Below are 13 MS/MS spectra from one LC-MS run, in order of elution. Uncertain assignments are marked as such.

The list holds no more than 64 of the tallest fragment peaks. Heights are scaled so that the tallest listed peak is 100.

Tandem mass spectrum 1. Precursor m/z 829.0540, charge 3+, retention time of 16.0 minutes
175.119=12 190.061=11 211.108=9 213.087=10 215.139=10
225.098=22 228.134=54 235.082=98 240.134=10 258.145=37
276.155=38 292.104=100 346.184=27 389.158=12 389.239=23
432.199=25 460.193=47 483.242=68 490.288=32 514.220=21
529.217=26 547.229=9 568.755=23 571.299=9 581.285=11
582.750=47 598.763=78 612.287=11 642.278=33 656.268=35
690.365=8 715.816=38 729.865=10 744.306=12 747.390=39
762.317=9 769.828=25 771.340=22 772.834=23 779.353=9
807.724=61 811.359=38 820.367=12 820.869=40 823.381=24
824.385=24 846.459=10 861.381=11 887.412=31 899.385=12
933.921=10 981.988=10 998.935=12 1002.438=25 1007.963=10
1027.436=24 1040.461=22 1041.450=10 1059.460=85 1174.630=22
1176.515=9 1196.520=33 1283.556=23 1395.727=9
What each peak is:
mz,ion
276.155,y(2) +EK
389.239,y(3) +L
490.288,y(4) +T
690.365,y(6) +AE
747.390,y(7) +G
846.459,y(8) +V
1174.630,y(11) +LNT
729.865,y(13)++ +HM(+15.99)
235.082,b(2) +HN(-17.03)
292.104,b(3) +G
389.158,b(4) +P
460.193,b(5) +A
547.229,b(6) +S
762.317,b(8) +SQ
899.385,b(9) +H
1027.436,b(10) +Q
514.220,b(10)++
582.750,b(11)++ +H
656.268,b(12)++ +M(+15.99)
769.828,b(14)++ +LN
933.921,b(18)++
258.145,y(2)-H2O
529.217,b(6)-H2O
744.306,b(8)-H2O
811.359,b(15)-H2O++
861.381,b(16)-NH3++
1040.461,b(20)-NH3++
432.199,a(5)
807.724,prec-CH4SO+++
823.381,prec-NH3+++
215.139,int TL
228.134,int LN
Possible identities:
1) HN(-17.03)GPASSQHQHM(+15.99)LNTVGAETLEK, fair, 75%
Observed mass: 2484.140 Da

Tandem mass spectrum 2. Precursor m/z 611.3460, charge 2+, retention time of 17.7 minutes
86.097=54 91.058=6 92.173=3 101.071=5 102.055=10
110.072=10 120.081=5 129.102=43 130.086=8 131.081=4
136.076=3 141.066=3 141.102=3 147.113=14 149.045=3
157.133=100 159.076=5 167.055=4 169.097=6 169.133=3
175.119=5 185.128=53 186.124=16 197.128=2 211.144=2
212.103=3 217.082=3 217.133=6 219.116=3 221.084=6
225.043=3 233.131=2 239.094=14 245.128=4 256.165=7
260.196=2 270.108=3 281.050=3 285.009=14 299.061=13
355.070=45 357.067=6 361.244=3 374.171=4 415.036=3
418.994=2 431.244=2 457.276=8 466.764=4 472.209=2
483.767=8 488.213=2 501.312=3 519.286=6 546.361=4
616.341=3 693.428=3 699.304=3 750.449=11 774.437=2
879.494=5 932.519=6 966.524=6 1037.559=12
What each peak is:
mz,ion
147.113,y(1) +K
260.196,y(2) +L
361.244,y(3) +T
546.361,y(4) +K(+57.02)
693.428,y(5) +F
750.449,y(6) +G
879.494,y(7) +E
966.524,y(8) +S
483.767,y(8)++
1037.559,y(9) +A
519.286,y(9)++
185.128,b(2) +AI
256.165,b(3) +A
129.102,y(1)-H2O
130.086,y(1)-NH3
431.244,y(7)-H2O++
157.133,a(2)
131.081,int AS-CO
141.066,int AS-H2O
159.076,int AS
217.082,int SE
86.097,immonium L/I
102.055,immonium E
120.081,immonium F
Possible identities:
1) AIASEGFK(+57.02)TLK, good, 90%
Protein's organism: Aliivibrio salmonicida | Observed mass: 1220.677 Da

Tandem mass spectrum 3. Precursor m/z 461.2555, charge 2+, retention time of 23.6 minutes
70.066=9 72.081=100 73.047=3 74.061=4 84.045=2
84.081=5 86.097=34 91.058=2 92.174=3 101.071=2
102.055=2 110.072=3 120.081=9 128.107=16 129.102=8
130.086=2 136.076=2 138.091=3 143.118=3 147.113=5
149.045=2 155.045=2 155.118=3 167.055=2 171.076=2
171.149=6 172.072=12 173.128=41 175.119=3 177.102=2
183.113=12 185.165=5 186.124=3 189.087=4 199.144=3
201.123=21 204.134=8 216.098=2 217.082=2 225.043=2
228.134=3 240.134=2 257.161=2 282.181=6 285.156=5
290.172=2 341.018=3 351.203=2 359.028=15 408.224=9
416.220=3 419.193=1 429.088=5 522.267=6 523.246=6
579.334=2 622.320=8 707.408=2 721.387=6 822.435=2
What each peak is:
mz,ion
147.113,y(1) +K
204.134,y(2) +G
351.203,y(3) +F
408.224,y(4) +G
523.246,y(5) +N(+0.98)
622.320,y(6) +V
721.387,y(7) +V
822.435,y(8) +T
201.123,b(2) +VT
129.102,y(1)-H2O
130.086,y(1)-NH3
186.124,y(2)-H2O
183.113,b(2)-H2O
282.181,b(3)-H2O
173.128,a(2)
171.149,int VV-CO
199.144,int VV
419.193,int VN(+0.98)GF
72.081,immonium V
74.061,immonium T
84.081,immonium K-NH3
120.081,immonium F
Possible identities:
1) VTVVN(+0.98)GFGK, good, 95%
Protein's organism: Aliivibrio salmonicida | Observed mass: 920.496 Da

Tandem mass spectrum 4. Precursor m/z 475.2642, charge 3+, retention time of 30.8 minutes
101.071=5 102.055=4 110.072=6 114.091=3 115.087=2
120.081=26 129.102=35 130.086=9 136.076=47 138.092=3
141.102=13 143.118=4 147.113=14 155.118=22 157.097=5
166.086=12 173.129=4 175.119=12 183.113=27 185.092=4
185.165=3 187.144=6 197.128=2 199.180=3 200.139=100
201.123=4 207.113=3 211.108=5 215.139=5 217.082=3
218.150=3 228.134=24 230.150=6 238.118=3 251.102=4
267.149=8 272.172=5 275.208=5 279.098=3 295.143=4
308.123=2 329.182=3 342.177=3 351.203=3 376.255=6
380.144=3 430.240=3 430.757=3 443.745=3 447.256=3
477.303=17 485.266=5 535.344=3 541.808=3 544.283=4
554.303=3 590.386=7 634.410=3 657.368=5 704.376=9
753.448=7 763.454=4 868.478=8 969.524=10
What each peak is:
mz,ion
147.113,y(1) +K
275.208,y(2) +K
376.255,y(3) +T
477.303,y(4) +T
590.386,y(5) +L
753.448,y(6) +Y
868.478,y(7) +D
969.524,y(8) +T
485.266,y(8)++
541.808,y(9)++ +L
228.134,b(2) +NI
342.177,b(3) +N
129.102,y(1)-H2O
130.086,y(1)-NH3
230.150,y(4)-H2O++
211.108,b(2)-NH3
200.139,a(2)
187.144,int LT-CO
197.128,int LT-H2O
215.139,int LT
217.082,int TD
251.102,int DY-CO
279.098,int DY
329.182,int NLT
380.144,int TDY
136.076,immonium Y
Possible identities:
1) NINLTDYLTTKK, firm, 99%
Protein's organism: Aliivibrio salmonicida | Observed mass: 1422.771 Da

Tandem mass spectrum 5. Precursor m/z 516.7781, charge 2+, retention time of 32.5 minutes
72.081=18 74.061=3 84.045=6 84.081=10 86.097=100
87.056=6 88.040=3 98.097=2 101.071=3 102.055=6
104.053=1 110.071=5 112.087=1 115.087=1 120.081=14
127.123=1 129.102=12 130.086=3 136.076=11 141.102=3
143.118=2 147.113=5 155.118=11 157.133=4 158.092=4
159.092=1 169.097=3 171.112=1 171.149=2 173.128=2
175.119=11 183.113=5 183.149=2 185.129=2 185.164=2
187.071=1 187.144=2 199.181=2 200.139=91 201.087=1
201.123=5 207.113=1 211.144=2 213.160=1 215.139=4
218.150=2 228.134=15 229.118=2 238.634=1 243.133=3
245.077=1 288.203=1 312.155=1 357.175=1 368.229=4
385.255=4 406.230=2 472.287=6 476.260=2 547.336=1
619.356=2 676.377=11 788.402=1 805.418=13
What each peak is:
mz,ion
175.119,y(1) +R
288.203,y(2) +L
385.255,y(3) +P
472.287,y(4) +S
619.356,y(5) +F
676.377,y(6) +G
805.418,y(7) +E
228.134,b(2) +(+57.02)-GL
357.175,b(3) +E
158.092,y(1)-NH3
368.229,y(3)-NH3
87.056,a(1)
200.139,a(2)
183.149,int PL-CO
187.071,int EG
211.144,int PL
215.139,int LE-CO
243.133,int LE
84.045,immonium E-H2O
86.097,immonium L/I
102.055,immonium E
112.087,immonium R-NH3
120.081,immonium F
Possible identities:
1) (+57.02)-GLEGFSPLR, fair, 70%
Observed mass: 1031.542 Da

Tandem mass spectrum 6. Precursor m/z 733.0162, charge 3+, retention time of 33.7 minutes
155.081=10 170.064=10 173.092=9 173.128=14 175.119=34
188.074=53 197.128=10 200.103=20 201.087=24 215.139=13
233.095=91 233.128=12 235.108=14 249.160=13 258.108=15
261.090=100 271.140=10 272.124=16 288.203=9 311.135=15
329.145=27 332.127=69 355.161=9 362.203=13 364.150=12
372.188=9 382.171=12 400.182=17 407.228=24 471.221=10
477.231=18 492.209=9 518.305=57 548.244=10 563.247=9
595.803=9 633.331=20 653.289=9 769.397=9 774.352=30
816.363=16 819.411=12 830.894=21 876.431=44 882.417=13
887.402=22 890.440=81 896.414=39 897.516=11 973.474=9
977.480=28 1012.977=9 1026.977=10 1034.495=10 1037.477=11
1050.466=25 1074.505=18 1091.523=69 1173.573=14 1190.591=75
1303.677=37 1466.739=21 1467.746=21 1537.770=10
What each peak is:
mz,ion
175.119,y(1) +R
518.305,y(5)
633.331,y(6) +N(+0.98)
819.411,y(7) +W
876.431,y(8) +G
977.480,y(9) +T
1091.523,y(10) +N
1190.591,y(11) +V
595.803,y(11)++
1303.677,y(12) +I
1466.739,y(13) +Y
1537.770,y(14) +A
769.397,y(14)++
261.090,b(2) +ME
332.127,b(3) +A
1074.505,y(10)-NH3
1173.573,y(11)-NH3
233.095,a(2)
173.092,int EA-CO
200.103,int AAG
201.087,int EA
235.108,int AY
258.108,int GAE
271.140,int AAGA
272.124,int EAA
329.145,int EAAG
364.150,int EAY
372.188,int VNTG
477.231,int EAYI
1467.746,y(13) M+1
Possible identities:
1) MEAAGAEAYIVNTGWN(+0.98)GTGKR, firm, 99%
Protein's organism: Aliivibrio salmonicida | Observed mass: 2196.027 Da

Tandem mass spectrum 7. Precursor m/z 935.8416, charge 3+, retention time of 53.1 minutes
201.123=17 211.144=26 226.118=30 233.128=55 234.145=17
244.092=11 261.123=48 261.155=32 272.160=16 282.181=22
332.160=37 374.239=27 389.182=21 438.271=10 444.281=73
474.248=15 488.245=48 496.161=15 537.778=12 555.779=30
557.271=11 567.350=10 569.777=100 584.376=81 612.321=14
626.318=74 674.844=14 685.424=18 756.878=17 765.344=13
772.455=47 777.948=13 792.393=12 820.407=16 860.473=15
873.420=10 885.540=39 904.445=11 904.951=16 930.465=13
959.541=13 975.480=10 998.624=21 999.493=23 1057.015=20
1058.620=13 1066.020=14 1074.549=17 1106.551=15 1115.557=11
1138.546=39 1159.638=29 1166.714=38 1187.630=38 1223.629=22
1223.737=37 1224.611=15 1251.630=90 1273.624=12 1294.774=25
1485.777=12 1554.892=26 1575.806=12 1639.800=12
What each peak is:
mz,ion
261.155,y(2) +NK
374.239,y(3) +L
584.376,y(5) +PL
685.424,y(6) +T
772.455,y(7) +S
885.540,y(8) +L
998.624,y(9) +L
1166.714,y(11) +PA
1223.737,y(12) +G
1294.774,y(13) +A
1554.892,y(15) +PY
777.948,y(15)++
496.161,b(4)
765.344,b(6) +IR
975.480,b(8) +PL
488.245,b(8)++
1138.546,b(9) +Y
569.777,b(9)++
1251.630,b(10) +I
626.318,b(10)++
674.844,b(11)++ +P
1639.800,b(14) +YAG
820.407,b(14)++
904.445,b(16)++ +PA
567.350,y(5)-NH3
1074.549,b(9)-CH4SO
1187.630,b(10)-CH4SO
1575.806,b(14)-CH4SO
1223.629,a(10)
201.123,int LS
211.144,int PL
226.118,int AGP
233.128,int PY-CO
261.123,int PY
282.181,int PAL
332.160,int PYA
389.182,int PYAG
438.271,int PLLN
557.271,int PYAGPA
904.951,b(16)++ M+1
Possible identities:
1) M(+15.99)N(-17.03)NHIRPLYIPYAGPALLSTPLLNK, speculative, 35%
2) M(+15.99)NN(-17.03)HIRPLYIPYAGPALLSTPLLNK, speculative, 35%
The site of the modification is ambiguous.
Observed mass: 2804.503 Da

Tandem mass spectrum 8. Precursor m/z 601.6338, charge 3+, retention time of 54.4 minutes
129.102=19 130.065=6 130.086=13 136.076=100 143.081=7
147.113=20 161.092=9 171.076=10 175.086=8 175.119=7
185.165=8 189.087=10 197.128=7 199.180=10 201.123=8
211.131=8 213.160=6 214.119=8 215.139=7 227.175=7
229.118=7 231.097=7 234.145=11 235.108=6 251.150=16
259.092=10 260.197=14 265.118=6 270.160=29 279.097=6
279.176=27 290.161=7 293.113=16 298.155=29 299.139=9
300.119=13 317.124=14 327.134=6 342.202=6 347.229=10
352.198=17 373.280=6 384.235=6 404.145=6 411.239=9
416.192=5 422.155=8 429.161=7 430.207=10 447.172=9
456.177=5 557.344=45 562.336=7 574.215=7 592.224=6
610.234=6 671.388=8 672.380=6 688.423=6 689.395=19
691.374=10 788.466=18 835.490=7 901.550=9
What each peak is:
mz,ion
147.113,y(1) +K
260.197,y(2) +L
373.280,y(3) +L
689.395,y(5) +NW(+15.99)
788.466,y(6) +V
901.550,y(7) +L
189.087,b(2) +ST
447.172,b(4) +EE
610.234,b(5) +Y
129.102,y(1)-H2O
130.086,y(1)-NH3
557.344,y(4)-H2O
171.076,b(2)-H2O
300.119,b(3)-H2O
429.161,b(4)-H2O
592.224,b(5)-H2O
161.092,a(2)
342.202,int ELV
404.145,int EEY-H2O
416.192,int VNW(+15.99)
422.155,int EEY
430.207,int NW(+15.99)L
456.177,int EYY
136.076,immonium Y
Possible identities:
1) STEEYYELVNW(+15.99)LLK, fair, 75%
Observed mass: 1801.880 Da

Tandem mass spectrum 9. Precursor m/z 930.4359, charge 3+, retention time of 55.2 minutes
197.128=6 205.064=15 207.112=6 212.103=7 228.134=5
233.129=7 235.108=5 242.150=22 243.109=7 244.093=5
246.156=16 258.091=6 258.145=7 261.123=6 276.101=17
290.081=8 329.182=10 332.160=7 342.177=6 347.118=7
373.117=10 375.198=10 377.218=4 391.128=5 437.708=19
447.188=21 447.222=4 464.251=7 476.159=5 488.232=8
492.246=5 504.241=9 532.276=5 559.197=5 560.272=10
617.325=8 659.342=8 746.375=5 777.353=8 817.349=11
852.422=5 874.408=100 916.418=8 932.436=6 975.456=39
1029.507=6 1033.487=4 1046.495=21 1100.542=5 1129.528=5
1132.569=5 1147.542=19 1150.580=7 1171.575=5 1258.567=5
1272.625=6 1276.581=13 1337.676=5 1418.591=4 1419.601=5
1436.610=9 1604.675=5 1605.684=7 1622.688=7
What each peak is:
mz,ion
874.408,b(8)
975.456,b(9) +T
1046.495,b(10) +A
Possible identities:
1) FSPQGEDLTAAIEYWSSLKTDDDAK isolated at M+2, speculative, 30%
Observed mass: 2788.286 Da (M+2 peak)

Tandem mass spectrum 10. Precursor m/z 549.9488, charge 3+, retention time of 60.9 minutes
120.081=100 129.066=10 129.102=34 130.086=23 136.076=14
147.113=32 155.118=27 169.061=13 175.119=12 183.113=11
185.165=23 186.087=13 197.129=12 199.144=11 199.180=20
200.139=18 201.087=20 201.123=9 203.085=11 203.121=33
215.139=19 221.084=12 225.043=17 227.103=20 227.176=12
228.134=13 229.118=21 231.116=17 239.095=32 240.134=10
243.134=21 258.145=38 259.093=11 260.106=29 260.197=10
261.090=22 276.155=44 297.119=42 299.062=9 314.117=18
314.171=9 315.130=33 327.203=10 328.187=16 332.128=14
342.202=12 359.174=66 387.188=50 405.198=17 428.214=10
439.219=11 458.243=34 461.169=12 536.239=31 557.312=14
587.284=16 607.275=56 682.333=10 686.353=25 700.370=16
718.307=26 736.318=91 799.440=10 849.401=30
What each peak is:
mz,ion
147.113,y(1) +K
276.155,y(2) +E
405.198,y(3) +E
536.239,y(4) +M
607.275,y(5) +A
736.318,y(6) +E
849.401,y(7) +I
231.116,b(2) +VM
359.174,b(3) +Q
458.243,b(4) +V
557.312,b(5) +V
686.353,b(6) +E
799.440,b(7) +L
129.102,y(1)-H2O
130.086,y(1)-NH3
258.145,y(2)-H2O
387.188,y(3)-H2O
260.106,y(4)-NH3++
718.307,y(6)-H2O
587.284,y(10)-NH3++
203.121,a(2)
199.144,int VV
199.180,int LI-CO
200.139,int QV-CO
201.087,int EA
201.123,int VE-CO
203.085,int AM
215.139,int EL-CO
227.176,int LI
228.134,int QV
229.118,int VE
243.134,int EL
259.093,int EE
261.090,int ME
314.117,int EAM-H2O
314.171,int IEA
327.203,int QVV
328.187,int VVE
332.128,int EAM
342.202,int VEL
461.169,int EAME
Possible identities:
1) VMQVVELIEAMEEK, firm, 99%
Protein's organism: Aliivibrio salmonicida | Observed mass: 1646.825 Da

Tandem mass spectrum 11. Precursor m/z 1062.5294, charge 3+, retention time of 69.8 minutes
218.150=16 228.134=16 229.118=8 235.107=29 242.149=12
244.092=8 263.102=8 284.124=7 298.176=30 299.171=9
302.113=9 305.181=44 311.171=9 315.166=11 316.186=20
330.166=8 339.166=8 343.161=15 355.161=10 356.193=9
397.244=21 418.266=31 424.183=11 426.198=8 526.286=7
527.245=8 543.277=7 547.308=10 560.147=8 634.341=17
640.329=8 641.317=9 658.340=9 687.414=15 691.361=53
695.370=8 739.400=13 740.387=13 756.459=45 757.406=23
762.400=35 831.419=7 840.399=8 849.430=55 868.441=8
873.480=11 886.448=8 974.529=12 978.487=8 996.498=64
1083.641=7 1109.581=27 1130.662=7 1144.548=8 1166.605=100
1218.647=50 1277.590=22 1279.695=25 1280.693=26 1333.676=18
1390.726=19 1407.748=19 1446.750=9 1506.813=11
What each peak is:
mz,ion
218.150,y(2) +AK
305.181,y(3) +S
418.266,y(4) +L
547.308,y(5) +E
634.341,y(6) +S
691.361,y(7) +G
762.400,y(8) +A
849.430,y(9) +S
996.498,y(10) +F
1109.581,y(11) +L
1166.605,y(12) +G
1279.695,y(13) +L
1407.748,y(14) +Q
1506.813,y(15) +V
316.186,b(3) +TLT
658.340,b(6) +VEN
757.406,b(7) +V
886.448,b(8) +E
1277.590,b(11) +EFD
831.419,y(9)-H2O
978.487,y(10)-H2O
1390.726,y(14)-NH3
695.370,y(14)-H2O++
298.176,b(3)-H2O
397.244,b(4)-H2O
526.286,b(5)-H2O
640.329,b(6)-H2O
641.317,b(6)-NH3
739.400,b(7)-H2O
740.387,b(7)-NH3
868.441,b(8)-H2O
1144.548,b(10)-H2O
228.134,int QV
229.118,int VE
235.107,int FS
242.149,int QL
244.092,int EN
263.102,int FD
299.171,int QLG
302.113,int DW
315.166,int SQV
330.166,int TVE
343.161,int VEN
356.193,int QVQ
1280.693,y(13) M+1
Possible identities:
1) TLTVENVEEFDWSQVQLGLFSAGSELSAK isolated at M+1, firm, 99%
Protein's organism: Aliivibrio salmonicida | Observed mass: 3184.566 Da (M+1 peak)

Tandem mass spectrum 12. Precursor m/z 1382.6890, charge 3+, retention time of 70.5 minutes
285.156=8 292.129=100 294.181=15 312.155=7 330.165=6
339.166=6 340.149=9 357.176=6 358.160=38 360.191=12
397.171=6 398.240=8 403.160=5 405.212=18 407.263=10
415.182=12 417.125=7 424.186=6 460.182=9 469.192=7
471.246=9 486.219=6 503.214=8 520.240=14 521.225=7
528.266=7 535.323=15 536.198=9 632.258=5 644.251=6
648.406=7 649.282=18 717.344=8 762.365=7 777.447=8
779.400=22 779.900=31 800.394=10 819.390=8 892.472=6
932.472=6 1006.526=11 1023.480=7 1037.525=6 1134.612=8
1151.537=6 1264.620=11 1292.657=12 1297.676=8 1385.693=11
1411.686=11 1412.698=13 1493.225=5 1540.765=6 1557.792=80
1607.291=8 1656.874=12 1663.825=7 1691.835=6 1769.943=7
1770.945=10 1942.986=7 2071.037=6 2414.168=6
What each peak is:
mz,ion
294.181,y(2) +FK
407.263,y(3) +L
535.323,y(4) +Q
648.406,y(5) +I
777.447,y(6) +E
892.472,y(7) +D
1006.526,y(8) +N
1134.612,y(9) +K
1297.676,y(10) +Y
1557.792,y(12) +PY
779.400,y(12)++
1656.874,y(13) +V
1769.943,y(14) +I
2071.037,y(17) +EGD
2414.168,y(20) +N(+0.98)LD
1385.693,y(23)++ +WGI
1607.291,y(27)++
1663.825,y(28)++ +I
292.129,b(2) +YQ
405.212,b(3) +I
520.240,b(4) +D
649.282,b(5) +E
762.365,b(6) +I
819.390,b(7) +G
932.472,b(8) +I
1540.765,y(12)-NH3
503.214,b(4)-NH3
632.258,b(5)-NH3
285.156,int GIN
312.155,int ITD-H2O
330.165,int ITD
340.149,int IDE-H2O
357.176,int QID
358.160,int IDE
360.191,int VPY
398.240,int IGIN
403.160,int TDW
415.182,int DEIG
417.125,int DEGD
424.186,int PYY
460.182,int TDWG
471.246,int IDEI
486.219,int QIDE
779.900,y(12)++ M+1
1770.945,y(14) M+1
Possible identities:
1) YQIDEIGINITDWGIN(+0.98)LDEGDIVPYYKNDEIQLFK isolated at M+1, tentative, 45%
2) YQIDEIGINITDWGINLDEGDIVPYYKNDEIQLFK isolated at M+2, tentative, 40%
A deamidated peptide is hard to tell from a heavier isotope of the unmodified one.
Protein's organism: Aliivibrio salmonicida | Observed mass: 4145.045 Da (M+1 peak)

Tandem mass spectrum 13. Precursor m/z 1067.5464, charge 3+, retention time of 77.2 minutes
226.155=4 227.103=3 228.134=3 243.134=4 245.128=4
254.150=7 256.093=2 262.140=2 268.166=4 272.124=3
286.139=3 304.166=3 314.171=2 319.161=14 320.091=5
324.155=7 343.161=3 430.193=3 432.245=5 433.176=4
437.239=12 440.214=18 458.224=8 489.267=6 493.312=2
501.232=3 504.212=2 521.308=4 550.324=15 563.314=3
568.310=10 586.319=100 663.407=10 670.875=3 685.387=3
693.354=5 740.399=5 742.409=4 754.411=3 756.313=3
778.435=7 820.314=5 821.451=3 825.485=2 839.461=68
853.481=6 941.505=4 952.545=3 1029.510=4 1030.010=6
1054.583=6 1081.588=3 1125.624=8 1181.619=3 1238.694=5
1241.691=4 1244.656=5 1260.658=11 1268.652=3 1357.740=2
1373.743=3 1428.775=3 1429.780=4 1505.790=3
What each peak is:
mz,ion
262.140,y(2) +DK
319.161,y(3) +G
432.245,y(4) +I
489.267,y(5) +G
586.319,y(6) +P
685.387,y(7) +V
742.409,y(8) +G
839.461,y(9) +P
952.545,y(10) +I
1181.619,y(12) +DN
1268.652,y(13) +S
304.166,b(3) +FGV
740.399,b(7)
853.481,b(8) +I
1081.588,b(10) +ID
1244.656,b(11) +Y
1357.740,b(12) +L
1428.775,b(13) +A
568.310,y(6)-H2O
821.451,y(9)-H2O
825.485,a(8)
227.103,int PE
228.134,int NI
243.134,int EL
254.150,int GVP
268.166,int IPG
286.139,int IGD
320.091,int M(+15.99)GD
324.155,int PPE
343.161,int DNI
430.193,int SDNI
433.176,int LM(+15.99)GD
437.239,int PPEL
440.214,int DNIP
521.308,int PGVPGI
550.324,int PPELI
663.407,int PPELII
1429.780,b(13) M+1
Possible identities:
1) FGVPPELIIDYLALM(+15.99)GDASDNIPGVPGIGDK isolated at M+1, firm, 99%
Protein's organism: Aliivibrio salmonicida | Observed mass: 3199.617 Da (M+1 peak)

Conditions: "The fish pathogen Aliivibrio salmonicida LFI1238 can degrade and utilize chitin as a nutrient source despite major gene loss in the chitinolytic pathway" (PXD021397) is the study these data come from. Sample: Aliivibrio salmonicida LFI1238. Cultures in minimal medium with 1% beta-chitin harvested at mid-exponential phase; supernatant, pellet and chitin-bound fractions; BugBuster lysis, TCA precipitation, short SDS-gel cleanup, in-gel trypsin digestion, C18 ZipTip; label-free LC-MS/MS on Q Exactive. Experimental condition: strain: LFI1238; medium: minimal medium with 1% beta-chitin as sole carbon source; time: mid-exponential phase. For digestion, trypsin was used. Instrument: Q Exactive, HCD.